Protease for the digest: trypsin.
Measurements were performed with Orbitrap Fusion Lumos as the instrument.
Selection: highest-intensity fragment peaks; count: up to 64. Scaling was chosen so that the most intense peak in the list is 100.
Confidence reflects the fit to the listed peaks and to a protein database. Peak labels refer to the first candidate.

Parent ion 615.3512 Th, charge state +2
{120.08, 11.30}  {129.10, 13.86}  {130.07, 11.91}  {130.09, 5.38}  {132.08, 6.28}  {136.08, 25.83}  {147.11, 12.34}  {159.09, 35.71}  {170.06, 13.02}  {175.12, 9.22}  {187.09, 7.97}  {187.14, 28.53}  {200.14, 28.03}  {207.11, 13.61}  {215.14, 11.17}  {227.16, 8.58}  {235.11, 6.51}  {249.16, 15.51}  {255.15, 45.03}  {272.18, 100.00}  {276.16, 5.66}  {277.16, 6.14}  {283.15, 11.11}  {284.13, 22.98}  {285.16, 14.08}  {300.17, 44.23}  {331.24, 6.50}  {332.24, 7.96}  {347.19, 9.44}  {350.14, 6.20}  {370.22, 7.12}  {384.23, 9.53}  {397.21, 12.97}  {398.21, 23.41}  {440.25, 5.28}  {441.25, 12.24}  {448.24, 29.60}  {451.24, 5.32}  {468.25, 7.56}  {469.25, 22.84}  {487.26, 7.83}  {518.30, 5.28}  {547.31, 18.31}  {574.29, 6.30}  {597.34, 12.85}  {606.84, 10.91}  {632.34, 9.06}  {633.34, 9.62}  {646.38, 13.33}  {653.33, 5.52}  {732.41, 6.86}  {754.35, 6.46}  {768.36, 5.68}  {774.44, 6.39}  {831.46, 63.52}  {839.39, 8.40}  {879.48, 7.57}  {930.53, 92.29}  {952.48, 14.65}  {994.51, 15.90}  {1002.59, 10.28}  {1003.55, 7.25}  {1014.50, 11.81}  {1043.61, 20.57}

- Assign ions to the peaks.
  y1 +K = 147.11, y2 +E = 276.16, y3 +A = 347.19, y4 +T = 448.24, y5 +V = 547.31, y6 +V = 646.38, y7 +Q = 774.44, y8 +G = 831.46, y9 +V = 930.53, y10 +L = 1043.61, b2 +WL = 300.17, y1-H2O = 129.10, y1-NH3 = 130.09, a2 = 272.18, prec-NH3++ = 606.84, int. VGQ = 285.16, int. VGQV = 384.23, immonium W = 159.09

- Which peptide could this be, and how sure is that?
  WLVGQVVTAEK
Estimated confidence: 0.99
Could also be: none

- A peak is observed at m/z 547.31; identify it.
  For m/z 547.31, the assignment is y5: the last 5 residues (VTAEK), charge 1+.

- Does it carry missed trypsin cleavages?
  None were missed.

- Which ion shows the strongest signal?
  m/z 272.18 is identified as a2, representing the first 2 residues (WL), charge 1+, minus CO.

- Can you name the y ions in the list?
  y1, y2, y3, y4, y5, y6, y7, y8, y9 and y10.